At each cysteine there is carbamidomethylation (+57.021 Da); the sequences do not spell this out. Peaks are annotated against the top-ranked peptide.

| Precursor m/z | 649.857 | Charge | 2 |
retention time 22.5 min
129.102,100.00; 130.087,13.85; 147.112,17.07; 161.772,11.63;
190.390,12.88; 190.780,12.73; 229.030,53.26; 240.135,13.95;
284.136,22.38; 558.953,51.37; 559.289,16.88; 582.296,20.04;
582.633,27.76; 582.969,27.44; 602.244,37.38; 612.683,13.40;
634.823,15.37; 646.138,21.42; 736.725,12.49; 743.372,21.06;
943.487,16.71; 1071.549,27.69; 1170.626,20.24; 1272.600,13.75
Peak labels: y5 (559.289), y7 +SP (743.372), y9 +TV (943.487), y10 +Q (1071.549), y11 +V (1170.626)
Peptide call: KVQTVSPREPAS, probable
Mods: none
Molecular formula: C55H95N17O19
Theoretical neutral mass: 1297.6990 Da
Bond coverage: 5 of 11
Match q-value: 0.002
Protein match: Pleckstrin homology domain-containing family A member 1 (PLEKHA1, Q9HB21)
Protein positions: 357-368
Measured neutral mass: 1297.699 Da
Order taken from the database: T4-V5, S6-P7, R8-S12

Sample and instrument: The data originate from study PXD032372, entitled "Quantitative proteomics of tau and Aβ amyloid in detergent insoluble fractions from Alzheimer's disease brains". Sampled organism(s): Homo sapiens. The sample: material: frontal cortex; clinical group: Alzheimer's disease. The digesting enzyme was Lys-N. Spectra from Orbitrap Eclipse, fragmentation method HCD.